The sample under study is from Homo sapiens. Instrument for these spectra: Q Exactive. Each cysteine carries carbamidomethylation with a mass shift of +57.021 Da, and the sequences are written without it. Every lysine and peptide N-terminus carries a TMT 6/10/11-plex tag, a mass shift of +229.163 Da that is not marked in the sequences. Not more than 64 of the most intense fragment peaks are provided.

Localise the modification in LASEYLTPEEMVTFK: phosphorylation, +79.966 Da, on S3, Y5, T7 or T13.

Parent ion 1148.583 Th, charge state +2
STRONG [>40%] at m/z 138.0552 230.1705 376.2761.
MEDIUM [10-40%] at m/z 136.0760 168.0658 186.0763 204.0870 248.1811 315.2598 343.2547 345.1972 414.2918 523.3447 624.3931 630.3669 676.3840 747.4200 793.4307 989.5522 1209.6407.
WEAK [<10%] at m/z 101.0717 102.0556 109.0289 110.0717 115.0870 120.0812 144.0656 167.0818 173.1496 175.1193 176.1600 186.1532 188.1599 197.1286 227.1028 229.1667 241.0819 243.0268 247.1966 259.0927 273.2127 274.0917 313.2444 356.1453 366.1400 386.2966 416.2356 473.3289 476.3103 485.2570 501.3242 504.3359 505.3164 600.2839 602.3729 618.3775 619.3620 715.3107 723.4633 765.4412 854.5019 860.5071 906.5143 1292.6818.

b5 at 793.4307 and b6 at 906.5143: consistent with T7, not with Y5. Placement on T7 fits b3 at 501.3242, b4 at 630.3669 and b5 at 793.4307; placement on S3 does not. Localization to T7 is in line with y3 at 624.3931, y5 at 854.5019 and y8 at 1209.6407; localization to T13 is not. With the modification at T7, the peptide reads LASEYLT(+79.97)PEEMVTFK.

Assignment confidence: 0.99
Fragment assignments: [(376.2761, "y1 +K"), (523.3447, "y2 +F"), (624.3931, "y3 +T"), (723.4633, "y4 +V"), (854.5019, "y5 +M"), (1209.6407, "y8 +PEE"), (343.2547, "b1 +L"), (414.2918, "b2 +A"), (501.3242, "b3 +S"), (630.3669, "b4 +E"), (793.4307, "b5 +Y"), (906.5143, "b6 +L"), (1292.6818, "y9-H3PO4"), (989.5522, "b7-H3PO4"), (315.2598, "a1"), (386.2966, "a2"), (473.3289, "a3"), (602.3729, "a4"), (765.4412, "a5"), (356.1453, "int PEE"), (102.0556, "imm(E)"), (120.0812, "imm(F)"), (136.0760, "imm(Y)"), (230.1705, "tag ion")]